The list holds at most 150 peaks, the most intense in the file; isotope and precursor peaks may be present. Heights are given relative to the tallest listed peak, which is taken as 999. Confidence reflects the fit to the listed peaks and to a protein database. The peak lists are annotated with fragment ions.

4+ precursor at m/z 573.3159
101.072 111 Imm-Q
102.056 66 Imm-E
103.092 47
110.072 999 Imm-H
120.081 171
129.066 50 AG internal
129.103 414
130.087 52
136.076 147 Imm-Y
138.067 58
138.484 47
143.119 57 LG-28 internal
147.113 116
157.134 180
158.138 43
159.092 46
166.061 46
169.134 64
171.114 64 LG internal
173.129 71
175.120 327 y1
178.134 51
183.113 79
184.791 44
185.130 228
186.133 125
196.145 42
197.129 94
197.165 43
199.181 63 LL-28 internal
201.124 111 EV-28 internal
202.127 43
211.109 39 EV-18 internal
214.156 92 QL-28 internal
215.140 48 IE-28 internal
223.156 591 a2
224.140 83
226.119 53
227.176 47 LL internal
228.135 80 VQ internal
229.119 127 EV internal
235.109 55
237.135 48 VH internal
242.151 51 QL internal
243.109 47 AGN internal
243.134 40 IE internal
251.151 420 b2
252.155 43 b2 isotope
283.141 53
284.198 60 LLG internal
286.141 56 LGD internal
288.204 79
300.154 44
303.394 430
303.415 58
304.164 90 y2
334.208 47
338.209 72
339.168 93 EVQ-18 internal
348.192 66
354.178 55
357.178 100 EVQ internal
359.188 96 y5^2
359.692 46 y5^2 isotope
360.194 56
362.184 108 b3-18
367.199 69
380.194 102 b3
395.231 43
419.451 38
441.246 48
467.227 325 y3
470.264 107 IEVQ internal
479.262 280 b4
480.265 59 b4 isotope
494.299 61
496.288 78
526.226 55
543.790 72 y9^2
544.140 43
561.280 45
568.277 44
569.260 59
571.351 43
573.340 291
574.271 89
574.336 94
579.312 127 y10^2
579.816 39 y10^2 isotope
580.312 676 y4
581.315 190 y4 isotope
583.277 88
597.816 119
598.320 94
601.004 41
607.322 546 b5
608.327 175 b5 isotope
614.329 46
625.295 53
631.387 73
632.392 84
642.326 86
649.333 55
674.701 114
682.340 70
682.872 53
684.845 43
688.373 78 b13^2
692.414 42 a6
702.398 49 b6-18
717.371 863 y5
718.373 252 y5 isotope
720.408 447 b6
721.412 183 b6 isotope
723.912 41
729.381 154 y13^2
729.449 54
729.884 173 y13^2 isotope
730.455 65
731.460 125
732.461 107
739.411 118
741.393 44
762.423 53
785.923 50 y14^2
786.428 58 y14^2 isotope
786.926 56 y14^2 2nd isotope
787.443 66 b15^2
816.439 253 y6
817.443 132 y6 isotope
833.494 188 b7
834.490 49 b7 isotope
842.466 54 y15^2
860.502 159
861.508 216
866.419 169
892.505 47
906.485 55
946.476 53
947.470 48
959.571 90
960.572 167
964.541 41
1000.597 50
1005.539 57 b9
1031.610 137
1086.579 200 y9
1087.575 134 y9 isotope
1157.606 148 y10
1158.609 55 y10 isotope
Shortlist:
- HIEVQLLGDKAGNVVHLYER (99%)
PTMs: none
Elemental formula: C102H164N30O30
Intensity explained: 60%
Bond coverage: 16 of 19
Observed mass: 2289.234 Da
Stretches of unproven order: H1-I2, G8-D9, G12-N13

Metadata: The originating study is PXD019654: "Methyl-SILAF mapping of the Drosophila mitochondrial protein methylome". Sample: Drosophila melanogaster. enzyme=trypsin. Fragmentation technique: HCD.